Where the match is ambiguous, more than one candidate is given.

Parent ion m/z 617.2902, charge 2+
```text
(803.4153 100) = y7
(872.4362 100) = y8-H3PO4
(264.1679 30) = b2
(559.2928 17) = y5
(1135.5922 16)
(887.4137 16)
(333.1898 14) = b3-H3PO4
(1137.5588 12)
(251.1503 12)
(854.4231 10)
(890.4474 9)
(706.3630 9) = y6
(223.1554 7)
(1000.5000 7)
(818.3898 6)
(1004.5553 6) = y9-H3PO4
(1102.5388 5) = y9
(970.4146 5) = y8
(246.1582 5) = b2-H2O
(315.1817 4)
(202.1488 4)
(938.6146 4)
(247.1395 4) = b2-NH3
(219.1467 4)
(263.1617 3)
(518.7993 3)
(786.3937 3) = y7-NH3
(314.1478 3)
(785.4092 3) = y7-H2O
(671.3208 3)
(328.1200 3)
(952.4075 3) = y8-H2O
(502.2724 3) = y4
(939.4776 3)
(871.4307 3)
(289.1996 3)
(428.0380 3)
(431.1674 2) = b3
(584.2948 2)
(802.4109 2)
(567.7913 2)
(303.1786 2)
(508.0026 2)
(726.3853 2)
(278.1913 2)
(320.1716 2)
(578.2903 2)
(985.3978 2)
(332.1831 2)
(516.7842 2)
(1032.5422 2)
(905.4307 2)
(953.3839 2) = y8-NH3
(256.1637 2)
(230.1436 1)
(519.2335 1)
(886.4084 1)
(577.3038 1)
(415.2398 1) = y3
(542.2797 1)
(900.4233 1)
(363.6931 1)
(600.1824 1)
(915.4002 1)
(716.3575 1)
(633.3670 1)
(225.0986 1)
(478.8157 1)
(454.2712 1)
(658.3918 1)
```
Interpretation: MK(+4.03)S(+79.97)PFGSSFR(+6.02) (confidence 0.99)
Modified residues: a SILAC label on K2, phosphorylation on S3 and a heavy SILAC label on R10
Elemental formula: C45[13C]6H75[2H]4N14O17PS
Theoretical neutral mass: 1232.5658 Da
Precursor mass error: +0.0 ppm
Intensity explained: 63%

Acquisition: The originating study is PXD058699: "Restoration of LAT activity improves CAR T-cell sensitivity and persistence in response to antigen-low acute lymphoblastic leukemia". This sample is of Homo sapiens origin. Peptides were produced with trypsin as the protease. The instrument in this experiment was Q Exactive HF-X. Charge deconvolution was applied to those fragments whose charge was readable.